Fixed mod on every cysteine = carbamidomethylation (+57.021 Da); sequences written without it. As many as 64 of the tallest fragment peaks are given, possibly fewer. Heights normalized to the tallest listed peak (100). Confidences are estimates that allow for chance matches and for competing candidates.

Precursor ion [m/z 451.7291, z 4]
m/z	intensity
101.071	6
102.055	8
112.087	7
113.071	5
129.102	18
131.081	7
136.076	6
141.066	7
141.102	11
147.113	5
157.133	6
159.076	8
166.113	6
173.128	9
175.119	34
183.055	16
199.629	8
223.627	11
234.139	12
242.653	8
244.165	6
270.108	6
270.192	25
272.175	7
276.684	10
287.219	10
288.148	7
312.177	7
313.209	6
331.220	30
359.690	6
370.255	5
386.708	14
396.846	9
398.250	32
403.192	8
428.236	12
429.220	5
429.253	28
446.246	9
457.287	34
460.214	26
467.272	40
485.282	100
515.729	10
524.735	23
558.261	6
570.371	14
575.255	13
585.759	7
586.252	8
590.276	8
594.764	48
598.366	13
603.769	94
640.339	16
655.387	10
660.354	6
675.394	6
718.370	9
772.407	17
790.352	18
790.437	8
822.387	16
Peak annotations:
* 101.071 = Q immonium
* 102.055 = E immonium
* 112.087 = R-17 immonium
* 131.081 = int GT-28
* 141.066 = int GT-18
* 159.076 = int GT
* 166.113 = y2^2+
* 175.119 = y1
* 199.629 = b3^2+
* 223.627 = y3^2+
* 234.139 = b4-18^2+
* 270.192 = b2
* 288.148 = y4^2+
* 313.209 = y2-18
* 331.220 = y2
* 370.255 = a3
* 398.250 = b3
* 403.192 = y6^2+
* 428.236 = y3-18
* 429.220 = y3-17
* 446.246 = y3
* 457.287 = a4
* 460.214 = y7^2+
* 467.272 = b4-18
* 485.282 = b4
* 515.729 = y8-18^2+
* 524.735 = y8^2+
* 558.261 = y4-17
* 570.371 = a5
* 575.255 = y9^2+
* 594.764 = y10-18^2+
* 598.366 = b5
* 603.769 = y10^2+
* 655.387 = b6
Potential peptides:
* RLQSIGTENTEEN(deam)RR, probability 99%
Modified residues: deamidation on N13
Formula: C71H122N26O29
Calculated monoisotopic mass: 1802.8871 Da
Backbone bonds with an ion: 12 of 14
Protein match: Fructose-bisphosphate aldolase A (ALDOA, P04075)
Residues: 43-57
Taxon: Homo sapiens
Precursor neutral mass: 1802.887 Da

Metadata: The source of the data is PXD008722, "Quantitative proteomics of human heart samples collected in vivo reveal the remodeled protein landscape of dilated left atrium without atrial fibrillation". The sample analysed here came from Homo sapiens. Protease: trypsin. Mass spectrometer: Q Exactive. Fragmentation method: HCD.